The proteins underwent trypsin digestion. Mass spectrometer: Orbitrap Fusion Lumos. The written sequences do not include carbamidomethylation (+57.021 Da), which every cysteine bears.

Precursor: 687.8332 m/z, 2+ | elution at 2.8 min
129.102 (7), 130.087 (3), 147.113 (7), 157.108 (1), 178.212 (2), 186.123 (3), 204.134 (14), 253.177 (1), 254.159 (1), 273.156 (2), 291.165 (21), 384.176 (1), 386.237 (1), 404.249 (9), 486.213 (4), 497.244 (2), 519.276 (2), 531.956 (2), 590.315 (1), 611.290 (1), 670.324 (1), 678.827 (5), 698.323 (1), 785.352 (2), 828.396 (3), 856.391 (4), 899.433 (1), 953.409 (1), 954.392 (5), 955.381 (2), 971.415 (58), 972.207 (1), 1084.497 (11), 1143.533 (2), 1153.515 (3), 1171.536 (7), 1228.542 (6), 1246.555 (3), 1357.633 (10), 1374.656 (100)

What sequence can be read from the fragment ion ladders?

Precursor m/z 687.8332, charge 2+, neutral mass 1373.652 Da.

y series | from C-terminus | start H2O + H+ (19.018):
y1 147.113: +128.095 = K
y2 204.134: +57.021 = G
y3 291.165: +87.031 = S
y4 404.249: +113.084 = L/I
y5 519.276: +115.027 = D
y6 590.315: +71.039 = A
Last y -> MH+ (whole peptide): 784.34 = an unresolved gap

b-ion series, N-terminus onward, starting at 1.007 (a proton):
b2 254.159: +253.152 = a gap that fits P + R (order open)
b4 497.244: +243.085 = a gap that fits D + Q, or E + N, or G + W (order open)
b5 611.290: +114.046 = N
b6 698.323: +87.033 = S
b7 785.352: +87.029 = S
b8 856.391: +71.039 = A
b9 971.415: +115.024 = D
b10 1084.497: +113.082 = L/I
b11 1171.536: +87.039 = S
b12 1228.542: +57.006 = G
End of the b ladder to MH+ - H2O: 128.11 = K

So far the sequence reads (253.152 Da)(243.085 Da)NSSADLSGK, with masses in place of the unread parts. Any L could be I.

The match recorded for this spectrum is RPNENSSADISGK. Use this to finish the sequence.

Gap 253.152 -> RP (253.154)
Gap 243.085 -> NE (243.086)
Its calculated mass is 1373.654 Da, and the precursor gives 1373.652.

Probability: 0.99
Interpreted peaks: {"y1-H2O": 129.102, "y1-NH3": 130.087, "y1": 147.113, "y2-H2O": 186.123, "y2": 204.134, "b2": 254.159, "y3-H2O": 273.156, "y3": 291.165, "b7-H2O^2+": 384.176, "y4-H2O": 386.237, "y4": 404.249, "b9^2+": 486.213, "b4": 497.244, "y5": 519.276, "y6": 590.315, "b5": 611.290, "a6": 670.324, "prec-H2O^2+": 678.827, "b6": 698.323, "b7": 785.352, "a8": 828.396, "b8": 856.391, "b9-H2O": 953.409, "b9-NH3": 954.392, "b9": 971.415, "b10": 1084.497, "a11": 1143.533, "b11-H2O": 1153.515, "b11": 1171.536, "b12": 1228.542, "prec": 1374.656}